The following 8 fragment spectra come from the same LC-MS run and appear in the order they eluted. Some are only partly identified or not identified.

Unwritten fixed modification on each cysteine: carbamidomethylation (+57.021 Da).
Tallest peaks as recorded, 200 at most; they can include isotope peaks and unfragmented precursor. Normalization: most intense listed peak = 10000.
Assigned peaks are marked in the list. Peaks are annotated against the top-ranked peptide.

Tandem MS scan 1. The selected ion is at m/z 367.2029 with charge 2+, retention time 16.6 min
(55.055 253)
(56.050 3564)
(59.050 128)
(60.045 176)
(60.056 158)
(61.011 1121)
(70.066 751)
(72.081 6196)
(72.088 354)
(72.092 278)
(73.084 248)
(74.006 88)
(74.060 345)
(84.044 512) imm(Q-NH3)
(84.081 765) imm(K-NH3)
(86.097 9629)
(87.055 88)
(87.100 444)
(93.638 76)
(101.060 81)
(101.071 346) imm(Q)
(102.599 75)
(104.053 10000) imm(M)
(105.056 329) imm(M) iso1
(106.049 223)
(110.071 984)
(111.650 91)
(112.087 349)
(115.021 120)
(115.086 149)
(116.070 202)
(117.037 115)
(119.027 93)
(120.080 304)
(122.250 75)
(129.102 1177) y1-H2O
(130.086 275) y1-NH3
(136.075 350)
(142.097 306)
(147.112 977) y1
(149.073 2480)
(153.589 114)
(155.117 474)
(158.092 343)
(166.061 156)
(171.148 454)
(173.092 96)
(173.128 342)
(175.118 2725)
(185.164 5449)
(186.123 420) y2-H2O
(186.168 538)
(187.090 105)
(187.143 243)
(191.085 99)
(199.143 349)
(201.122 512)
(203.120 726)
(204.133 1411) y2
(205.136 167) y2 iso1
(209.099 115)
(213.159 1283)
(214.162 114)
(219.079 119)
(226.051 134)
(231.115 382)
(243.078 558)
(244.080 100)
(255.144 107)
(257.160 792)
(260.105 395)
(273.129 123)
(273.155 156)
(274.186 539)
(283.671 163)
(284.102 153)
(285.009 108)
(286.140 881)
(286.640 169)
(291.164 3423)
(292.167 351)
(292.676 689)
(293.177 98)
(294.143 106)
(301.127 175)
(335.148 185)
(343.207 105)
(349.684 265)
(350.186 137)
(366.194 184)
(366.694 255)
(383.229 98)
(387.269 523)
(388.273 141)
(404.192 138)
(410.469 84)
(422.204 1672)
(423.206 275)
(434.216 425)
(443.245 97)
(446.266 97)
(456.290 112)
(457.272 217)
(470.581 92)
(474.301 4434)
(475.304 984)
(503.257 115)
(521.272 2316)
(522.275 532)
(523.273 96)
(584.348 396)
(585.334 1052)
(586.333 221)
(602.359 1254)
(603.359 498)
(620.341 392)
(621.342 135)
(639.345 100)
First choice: KMAAQGK
Probability correct: 0.35
Next best: MKAAQGK 0.30
The order of two neighbouring residues is in doubt.
Probably co-isolated: LVVMSGK (2+, m/z 367.22): 213.159 b2, 291.164 y3, 422.204 y4, 521.272 y5, 620.341 y6

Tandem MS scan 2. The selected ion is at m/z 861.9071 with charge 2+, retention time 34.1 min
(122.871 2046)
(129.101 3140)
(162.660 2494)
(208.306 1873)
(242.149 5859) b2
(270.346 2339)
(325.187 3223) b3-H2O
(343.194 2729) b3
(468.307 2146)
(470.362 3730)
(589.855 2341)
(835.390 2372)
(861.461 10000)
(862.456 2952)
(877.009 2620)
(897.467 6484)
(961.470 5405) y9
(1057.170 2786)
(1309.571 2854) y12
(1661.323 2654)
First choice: LQTACSTPVAEGM[Oxidation]SVR
Probability correct: 0.90
Next best: n/a

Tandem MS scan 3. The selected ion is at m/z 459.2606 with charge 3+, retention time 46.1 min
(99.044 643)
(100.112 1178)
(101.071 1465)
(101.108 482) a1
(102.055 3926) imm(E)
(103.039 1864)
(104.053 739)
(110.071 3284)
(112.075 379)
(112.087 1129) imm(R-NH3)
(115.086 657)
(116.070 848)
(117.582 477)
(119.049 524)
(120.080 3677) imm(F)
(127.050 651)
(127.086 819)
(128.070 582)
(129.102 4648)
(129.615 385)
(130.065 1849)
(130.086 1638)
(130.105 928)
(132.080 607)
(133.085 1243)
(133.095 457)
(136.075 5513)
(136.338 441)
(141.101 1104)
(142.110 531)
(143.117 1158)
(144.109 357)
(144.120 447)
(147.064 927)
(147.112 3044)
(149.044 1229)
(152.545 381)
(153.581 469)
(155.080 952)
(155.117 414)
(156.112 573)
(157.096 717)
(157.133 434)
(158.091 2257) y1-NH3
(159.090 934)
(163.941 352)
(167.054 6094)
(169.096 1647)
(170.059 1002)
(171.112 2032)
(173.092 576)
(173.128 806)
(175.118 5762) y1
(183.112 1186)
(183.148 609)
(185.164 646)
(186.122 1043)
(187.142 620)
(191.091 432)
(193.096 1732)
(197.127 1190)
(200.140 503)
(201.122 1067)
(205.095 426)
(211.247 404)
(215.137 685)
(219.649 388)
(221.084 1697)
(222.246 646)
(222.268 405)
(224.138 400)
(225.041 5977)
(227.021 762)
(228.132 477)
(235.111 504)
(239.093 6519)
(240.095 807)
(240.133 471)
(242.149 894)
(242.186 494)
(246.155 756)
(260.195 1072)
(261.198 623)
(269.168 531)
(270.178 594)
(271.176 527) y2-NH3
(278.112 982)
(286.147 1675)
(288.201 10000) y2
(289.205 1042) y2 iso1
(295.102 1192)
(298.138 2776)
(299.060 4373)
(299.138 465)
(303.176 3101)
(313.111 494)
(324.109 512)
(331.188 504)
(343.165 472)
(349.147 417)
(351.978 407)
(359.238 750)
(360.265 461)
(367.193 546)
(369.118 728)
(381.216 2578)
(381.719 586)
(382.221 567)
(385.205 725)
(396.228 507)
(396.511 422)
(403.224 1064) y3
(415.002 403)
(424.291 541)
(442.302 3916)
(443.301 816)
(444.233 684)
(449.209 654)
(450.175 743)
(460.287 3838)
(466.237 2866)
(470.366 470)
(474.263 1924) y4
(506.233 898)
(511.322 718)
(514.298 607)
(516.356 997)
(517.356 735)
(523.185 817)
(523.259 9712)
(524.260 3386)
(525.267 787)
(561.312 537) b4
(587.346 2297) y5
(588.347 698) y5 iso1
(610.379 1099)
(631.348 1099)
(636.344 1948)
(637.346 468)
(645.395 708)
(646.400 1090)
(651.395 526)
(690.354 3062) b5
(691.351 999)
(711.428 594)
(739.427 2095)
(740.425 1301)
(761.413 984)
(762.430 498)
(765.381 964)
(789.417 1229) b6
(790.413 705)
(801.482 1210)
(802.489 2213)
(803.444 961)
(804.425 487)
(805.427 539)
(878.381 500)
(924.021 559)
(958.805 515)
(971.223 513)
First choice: KRFEEVIADIR
Probability correct: 0.95
Next best: n/a
Probably co-isolated: KLTVPAELGYGAR (3+, m/z 458.93): 242.186 b2, 246.155 y2, 303.176 y3, 442.302 b4, 466.237 y4, 523.259 y5, 636.344 y6, 739.427 b7, 765.381 y7

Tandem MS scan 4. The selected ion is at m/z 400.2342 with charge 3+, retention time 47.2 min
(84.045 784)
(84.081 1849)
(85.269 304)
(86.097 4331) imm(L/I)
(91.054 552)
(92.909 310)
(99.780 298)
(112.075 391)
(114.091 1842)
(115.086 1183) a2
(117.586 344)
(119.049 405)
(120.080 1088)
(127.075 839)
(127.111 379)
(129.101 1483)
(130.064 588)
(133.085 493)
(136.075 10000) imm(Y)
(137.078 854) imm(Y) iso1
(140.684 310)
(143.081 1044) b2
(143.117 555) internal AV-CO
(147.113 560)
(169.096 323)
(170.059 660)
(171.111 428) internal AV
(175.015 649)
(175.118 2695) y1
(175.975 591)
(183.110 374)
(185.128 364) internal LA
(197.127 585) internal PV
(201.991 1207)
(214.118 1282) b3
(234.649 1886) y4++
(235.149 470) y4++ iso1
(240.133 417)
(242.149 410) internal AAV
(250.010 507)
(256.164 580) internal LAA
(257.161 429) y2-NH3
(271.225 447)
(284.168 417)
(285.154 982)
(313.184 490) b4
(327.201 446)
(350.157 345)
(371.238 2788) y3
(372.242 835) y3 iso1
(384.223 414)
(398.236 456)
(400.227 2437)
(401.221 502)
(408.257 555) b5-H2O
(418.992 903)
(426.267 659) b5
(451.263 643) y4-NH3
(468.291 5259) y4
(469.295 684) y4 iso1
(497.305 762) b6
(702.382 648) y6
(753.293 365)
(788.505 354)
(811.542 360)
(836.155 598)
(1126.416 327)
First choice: AAAVLAAYPPVR
Probability correct: 0.99
Next best: n/a

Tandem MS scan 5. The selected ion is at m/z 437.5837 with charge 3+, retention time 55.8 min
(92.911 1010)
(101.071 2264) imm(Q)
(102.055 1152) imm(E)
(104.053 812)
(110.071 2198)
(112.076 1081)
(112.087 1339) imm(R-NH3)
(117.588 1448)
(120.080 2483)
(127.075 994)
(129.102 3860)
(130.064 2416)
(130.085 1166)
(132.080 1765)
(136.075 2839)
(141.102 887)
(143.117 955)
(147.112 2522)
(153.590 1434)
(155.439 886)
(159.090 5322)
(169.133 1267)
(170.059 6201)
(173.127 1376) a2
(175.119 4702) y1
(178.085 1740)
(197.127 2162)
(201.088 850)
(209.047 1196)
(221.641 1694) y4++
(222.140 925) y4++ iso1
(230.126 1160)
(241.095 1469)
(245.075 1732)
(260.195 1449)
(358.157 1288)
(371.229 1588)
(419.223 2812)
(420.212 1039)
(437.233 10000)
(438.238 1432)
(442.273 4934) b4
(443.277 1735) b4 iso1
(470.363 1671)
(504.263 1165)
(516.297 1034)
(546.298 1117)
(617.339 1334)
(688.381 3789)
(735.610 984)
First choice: SLQLQGEIPVAR
Probability correct: 0.90
Next best: n/a

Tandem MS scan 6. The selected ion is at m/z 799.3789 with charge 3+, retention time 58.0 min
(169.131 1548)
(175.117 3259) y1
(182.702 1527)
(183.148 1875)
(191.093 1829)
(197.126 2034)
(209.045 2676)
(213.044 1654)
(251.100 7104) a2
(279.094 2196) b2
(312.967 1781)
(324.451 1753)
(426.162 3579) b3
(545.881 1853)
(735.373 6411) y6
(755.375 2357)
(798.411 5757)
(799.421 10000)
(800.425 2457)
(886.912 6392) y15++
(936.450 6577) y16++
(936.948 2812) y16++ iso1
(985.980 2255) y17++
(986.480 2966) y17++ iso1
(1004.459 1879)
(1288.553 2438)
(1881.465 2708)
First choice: DYFVVSAHREENVDSPTQFR
Probability correct: 0.90
Next best: n/a

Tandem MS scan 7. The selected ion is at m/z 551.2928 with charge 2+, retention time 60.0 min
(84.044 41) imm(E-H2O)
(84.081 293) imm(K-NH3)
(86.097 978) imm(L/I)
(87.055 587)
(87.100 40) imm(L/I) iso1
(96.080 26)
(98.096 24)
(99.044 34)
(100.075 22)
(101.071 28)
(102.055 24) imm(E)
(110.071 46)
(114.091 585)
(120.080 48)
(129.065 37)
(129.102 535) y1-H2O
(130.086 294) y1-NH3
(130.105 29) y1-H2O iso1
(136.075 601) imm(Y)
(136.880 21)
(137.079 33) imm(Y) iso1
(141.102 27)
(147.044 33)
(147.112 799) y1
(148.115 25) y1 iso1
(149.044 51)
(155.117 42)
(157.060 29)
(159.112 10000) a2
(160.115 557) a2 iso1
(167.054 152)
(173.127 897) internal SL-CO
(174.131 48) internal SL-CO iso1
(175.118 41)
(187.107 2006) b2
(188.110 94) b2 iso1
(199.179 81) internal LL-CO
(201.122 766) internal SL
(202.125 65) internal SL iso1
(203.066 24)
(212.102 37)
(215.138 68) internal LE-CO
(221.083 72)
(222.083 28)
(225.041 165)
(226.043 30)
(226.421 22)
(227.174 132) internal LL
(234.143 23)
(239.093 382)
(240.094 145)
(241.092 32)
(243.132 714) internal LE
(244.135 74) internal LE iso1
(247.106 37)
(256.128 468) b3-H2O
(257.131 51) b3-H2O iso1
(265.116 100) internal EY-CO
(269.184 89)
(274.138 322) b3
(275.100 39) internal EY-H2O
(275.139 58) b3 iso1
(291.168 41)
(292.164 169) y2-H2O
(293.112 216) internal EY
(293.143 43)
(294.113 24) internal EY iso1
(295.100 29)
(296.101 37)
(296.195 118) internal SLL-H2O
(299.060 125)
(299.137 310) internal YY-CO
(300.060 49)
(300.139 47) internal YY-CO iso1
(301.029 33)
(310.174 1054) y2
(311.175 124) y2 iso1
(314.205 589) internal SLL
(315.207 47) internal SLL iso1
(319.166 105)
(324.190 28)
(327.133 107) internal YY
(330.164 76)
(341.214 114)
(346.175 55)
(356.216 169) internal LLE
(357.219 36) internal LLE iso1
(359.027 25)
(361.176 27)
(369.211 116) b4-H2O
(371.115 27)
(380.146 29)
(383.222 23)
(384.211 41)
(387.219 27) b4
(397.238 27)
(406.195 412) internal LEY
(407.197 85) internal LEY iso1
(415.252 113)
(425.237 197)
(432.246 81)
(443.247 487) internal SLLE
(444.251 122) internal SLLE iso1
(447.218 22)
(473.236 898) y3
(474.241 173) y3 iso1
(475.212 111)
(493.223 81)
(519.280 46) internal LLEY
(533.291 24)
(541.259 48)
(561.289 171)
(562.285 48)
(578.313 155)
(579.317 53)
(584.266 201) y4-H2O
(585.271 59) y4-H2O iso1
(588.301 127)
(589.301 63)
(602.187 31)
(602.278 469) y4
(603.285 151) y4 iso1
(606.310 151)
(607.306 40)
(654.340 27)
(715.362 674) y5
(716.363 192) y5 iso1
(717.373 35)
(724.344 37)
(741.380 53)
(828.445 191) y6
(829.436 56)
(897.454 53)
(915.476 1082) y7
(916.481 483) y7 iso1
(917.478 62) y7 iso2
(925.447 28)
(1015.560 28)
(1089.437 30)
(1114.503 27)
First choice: SVSLLEYYK
Probability correct: 0.99
Next best: n/a

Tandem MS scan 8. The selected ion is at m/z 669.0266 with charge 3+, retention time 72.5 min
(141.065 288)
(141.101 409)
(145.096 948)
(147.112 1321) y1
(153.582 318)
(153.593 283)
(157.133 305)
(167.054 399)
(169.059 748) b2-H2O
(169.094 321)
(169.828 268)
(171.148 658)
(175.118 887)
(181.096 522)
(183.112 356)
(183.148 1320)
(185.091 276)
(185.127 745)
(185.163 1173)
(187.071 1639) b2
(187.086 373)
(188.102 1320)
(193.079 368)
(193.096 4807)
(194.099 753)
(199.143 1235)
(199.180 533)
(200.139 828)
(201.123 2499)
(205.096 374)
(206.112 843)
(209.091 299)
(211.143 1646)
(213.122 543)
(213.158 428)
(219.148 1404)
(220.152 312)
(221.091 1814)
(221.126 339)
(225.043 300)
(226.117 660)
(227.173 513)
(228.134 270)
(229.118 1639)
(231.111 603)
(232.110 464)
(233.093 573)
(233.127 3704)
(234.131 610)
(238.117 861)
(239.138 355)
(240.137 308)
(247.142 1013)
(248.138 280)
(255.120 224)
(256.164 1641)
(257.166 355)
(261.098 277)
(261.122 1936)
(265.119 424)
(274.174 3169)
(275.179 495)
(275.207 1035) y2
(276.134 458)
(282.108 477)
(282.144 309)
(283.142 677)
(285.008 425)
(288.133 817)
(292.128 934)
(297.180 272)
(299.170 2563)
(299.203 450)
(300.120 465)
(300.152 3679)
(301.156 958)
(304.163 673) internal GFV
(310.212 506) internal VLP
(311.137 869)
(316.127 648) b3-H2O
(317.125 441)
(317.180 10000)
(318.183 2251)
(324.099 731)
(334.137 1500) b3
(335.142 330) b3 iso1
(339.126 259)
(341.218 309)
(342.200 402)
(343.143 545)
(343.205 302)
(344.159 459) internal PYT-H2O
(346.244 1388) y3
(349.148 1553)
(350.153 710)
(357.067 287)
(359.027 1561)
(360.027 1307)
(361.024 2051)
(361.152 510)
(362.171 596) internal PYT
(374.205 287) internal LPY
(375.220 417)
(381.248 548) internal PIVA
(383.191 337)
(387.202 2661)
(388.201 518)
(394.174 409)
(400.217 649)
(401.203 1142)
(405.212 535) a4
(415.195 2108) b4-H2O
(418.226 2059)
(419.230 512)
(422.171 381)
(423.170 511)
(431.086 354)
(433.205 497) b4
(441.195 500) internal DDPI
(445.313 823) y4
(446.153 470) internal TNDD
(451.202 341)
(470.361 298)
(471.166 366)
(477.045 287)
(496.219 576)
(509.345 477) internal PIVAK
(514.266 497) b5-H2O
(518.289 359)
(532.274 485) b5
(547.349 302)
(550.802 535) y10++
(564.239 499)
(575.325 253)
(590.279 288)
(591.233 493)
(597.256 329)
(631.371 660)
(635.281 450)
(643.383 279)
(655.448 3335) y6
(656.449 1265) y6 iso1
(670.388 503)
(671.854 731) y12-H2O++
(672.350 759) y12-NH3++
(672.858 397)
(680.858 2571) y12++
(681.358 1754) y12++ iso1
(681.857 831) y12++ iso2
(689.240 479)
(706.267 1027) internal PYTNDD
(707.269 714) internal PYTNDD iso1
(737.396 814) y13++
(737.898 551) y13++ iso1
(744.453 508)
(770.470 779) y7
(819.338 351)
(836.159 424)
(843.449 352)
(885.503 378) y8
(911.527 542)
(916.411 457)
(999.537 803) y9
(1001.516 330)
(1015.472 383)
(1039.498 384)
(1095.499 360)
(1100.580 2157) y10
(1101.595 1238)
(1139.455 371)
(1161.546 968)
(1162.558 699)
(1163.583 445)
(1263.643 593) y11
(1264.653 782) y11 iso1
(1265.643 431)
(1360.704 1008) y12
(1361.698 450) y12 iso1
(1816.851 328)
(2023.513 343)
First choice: EGFVVLPYTNDDPIVAKK
Probability correct: 0.90
Next best: n/a

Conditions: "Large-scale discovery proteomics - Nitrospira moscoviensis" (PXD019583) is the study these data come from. The sample comes from Nitrospira moscoviensis. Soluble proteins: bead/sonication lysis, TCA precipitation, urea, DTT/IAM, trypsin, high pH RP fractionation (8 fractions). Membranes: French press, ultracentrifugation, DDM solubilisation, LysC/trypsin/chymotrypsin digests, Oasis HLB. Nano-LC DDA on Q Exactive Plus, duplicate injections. Sample conditions: run type: fraction series; strain: M-1; genome: NZ_CP011801.1; material: cells; medium: NOB mineral salts medium with nitrite; setting: membrane bioreactor, steady state; extract: soluble protein fraction, high pH reversed-phase fractionated; fraction: high pH fraction 4. The sample was digested using trypsin.